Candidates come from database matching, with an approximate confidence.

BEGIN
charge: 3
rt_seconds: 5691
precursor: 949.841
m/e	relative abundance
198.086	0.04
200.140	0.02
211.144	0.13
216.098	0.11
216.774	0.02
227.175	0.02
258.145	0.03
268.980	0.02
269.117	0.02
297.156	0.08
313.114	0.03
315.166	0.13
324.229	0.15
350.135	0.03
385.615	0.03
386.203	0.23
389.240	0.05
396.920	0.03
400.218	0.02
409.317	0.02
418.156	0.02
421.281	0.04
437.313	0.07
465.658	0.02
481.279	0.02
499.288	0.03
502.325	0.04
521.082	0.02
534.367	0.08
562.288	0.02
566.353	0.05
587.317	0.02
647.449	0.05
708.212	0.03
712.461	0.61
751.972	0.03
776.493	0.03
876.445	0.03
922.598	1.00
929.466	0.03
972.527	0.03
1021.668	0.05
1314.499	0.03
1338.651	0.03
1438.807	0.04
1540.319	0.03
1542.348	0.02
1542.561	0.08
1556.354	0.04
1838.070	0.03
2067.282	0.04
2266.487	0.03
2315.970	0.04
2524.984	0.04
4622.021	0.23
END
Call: NTVAIFETLADYASNDTVPIPLLIEK (prob. 0.90)
Modifications: none; Chemical formula: C130H207N29O42; Share of listed intensity explained: 75%; Bonds covered: 12 of 25; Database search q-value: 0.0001; Protein match: Flagellar biosynthesis protein FlhA (flhA, A0A0B7H2X5); Residues: 549-574
Peak identities:
m/z 198.086: b2-H2O
m/z 211.144: int PI
m/z 216.098: b2
m/z 227.175: int LL
m/z 258.145: y2-H2O
m/z 297.156: b3-H2O
m/z 315.166: b3
m/z 324.229: int IPL
m/z 350.135: int ADY
m/z 386.203: b4
m/z 389.240: y3
m/z 418.156: int SNDT
m/z 421.281: int PIPL
m/z 437.313: int IPLL
m/z 481.279: b5-H2O
m/z 499.288: b5
m/z 502.325: y4
m/z 534.367: int PIPLL
m/z 566.353: int PLLIE
m/z 647.449: int PIPLLI
m/z 712.461: y6
m/z 876.445: b8
m/z 922.598: y8
m/z 1021.668: y9
m/z 1338.651: b12
m/z 1438.807: y13

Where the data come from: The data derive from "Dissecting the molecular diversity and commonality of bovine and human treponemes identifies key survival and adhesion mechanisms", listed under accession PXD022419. Conditions of this sample: organism: Treponema phagedenis; material: cell pellet. Peptides were produced with trypsin as the protease. MS instrument: Q Exactive.